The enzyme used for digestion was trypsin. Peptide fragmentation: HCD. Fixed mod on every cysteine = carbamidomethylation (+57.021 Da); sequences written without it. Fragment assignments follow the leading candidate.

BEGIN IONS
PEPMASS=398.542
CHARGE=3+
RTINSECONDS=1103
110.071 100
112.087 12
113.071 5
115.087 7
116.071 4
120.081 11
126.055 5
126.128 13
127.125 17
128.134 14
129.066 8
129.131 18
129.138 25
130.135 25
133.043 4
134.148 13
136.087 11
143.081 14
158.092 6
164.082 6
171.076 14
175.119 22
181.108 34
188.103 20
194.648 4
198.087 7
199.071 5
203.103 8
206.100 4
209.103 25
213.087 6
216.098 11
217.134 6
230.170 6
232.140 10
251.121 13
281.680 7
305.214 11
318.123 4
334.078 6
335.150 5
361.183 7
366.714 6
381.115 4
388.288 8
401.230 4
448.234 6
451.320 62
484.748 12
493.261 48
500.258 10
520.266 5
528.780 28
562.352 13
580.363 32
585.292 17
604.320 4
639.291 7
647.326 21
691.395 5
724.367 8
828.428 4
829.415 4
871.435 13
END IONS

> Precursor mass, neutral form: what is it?
1192.604 Da. Working: subtract the proton mass 1.00728 from the m/z, then multiply by 3.

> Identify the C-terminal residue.
R (arginine).

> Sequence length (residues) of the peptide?
Number of residues: 9.

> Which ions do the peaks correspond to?
- 175.119: y(1)
- 335.150: y(2)
- 448.234: y(3)
- 585.292: y(4)
- 493.261: y(7) 2+
- 528.780: y(8) 2+
- 209.103: b(2)
- 158.092: y(1)-NH3
- 318.123: y(2)-NH3
- 724.367: y(5)-NH3
- 871.435: y(6)-NH3
- 484.748: y(7)-NH3 2+
- 520.266: y(8)-NH3 2+
- 181.108: a(2)
- 401.230: int. PFR
- 110.071: Imm-H
- 112.087: Imm-R-NH3
- 120.081: Imm-F
- 133.043: Imm-C(cam)

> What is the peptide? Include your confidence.
- HAPFRHICR (99%)

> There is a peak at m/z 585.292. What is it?
mz=585.292; ion=y(4); description=the last 4 residues (HICR), charge 1+